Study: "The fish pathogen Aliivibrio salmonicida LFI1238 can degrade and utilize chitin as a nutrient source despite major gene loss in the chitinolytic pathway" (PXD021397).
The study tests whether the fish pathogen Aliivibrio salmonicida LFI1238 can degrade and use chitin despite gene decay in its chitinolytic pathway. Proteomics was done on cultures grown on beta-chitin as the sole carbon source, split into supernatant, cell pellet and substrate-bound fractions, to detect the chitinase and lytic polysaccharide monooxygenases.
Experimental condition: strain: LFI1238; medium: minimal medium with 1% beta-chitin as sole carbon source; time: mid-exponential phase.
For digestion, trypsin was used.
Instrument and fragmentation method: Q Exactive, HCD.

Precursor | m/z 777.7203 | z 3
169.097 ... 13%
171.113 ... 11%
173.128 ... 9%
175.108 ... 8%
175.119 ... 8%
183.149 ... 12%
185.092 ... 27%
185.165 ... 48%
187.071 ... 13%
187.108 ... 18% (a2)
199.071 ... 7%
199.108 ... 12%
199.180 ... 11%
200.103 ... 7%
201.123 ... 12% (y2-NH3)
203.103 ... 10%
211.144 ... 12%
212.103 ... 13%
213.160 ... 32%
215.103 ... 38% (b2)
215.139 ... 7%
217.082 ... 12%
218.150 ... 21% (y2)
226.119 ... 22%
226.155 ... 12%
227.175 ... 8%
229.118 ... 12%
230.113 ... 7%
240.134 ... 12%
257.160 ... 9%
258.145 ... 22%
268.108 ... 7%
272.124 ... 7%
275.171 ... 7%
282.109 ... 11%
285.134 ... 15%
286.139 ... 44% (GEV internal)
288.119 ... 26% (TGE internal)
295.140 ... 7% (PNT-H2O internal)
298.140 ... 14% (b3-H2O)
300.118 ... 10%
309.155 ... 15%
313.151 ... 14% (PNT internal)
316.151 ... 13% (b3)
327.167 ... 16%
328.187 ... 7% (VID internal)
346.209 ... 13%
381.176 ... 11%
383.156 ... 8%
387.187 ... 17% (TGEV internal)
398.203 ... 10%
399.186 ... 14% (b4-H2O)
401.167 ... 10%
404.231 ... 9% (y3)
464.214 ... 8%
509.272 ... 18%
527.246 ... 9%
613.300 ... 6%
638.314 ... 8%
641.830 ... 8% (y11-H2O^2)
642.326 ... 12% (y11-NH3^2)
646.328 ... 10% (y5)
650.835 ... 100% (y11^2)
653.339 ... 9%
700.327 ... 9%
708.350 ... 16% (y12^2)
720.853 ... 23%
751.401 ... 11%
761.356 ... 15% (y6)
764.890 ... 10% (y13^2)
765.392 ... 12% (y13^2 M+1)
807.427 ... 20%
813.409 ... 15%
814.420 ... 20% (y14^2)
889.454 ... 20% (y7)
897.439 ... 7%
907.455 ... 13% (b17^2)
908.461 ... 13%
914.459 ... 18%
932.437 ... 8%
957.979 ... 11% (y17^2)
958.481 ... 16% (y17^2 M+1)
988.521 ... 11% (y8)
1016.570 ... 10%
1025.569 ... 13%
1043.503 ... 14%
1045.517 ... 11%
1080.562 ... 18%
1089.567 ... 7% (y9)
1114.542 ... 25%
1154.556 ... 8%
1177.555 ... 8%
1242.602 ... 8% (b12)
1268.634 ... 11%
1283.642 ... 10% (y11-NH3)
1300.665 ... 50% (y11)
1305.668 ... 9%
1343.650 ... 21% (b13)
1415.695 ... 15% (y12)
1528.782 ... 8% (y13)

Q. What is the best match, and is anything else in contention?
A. VDTTTGEVIDPNTVKDQNWAK
ID confidence: 99%
Likely co-fragmented peptide: IPTQAEYLEYAQK (2+), giving b2 211.144, y2 275.171, y3 346.209, y4 509.272, y5 638.314, y6 751.401, y7 914.459, y8 1043.503, b9 1045.517, y9 1114.542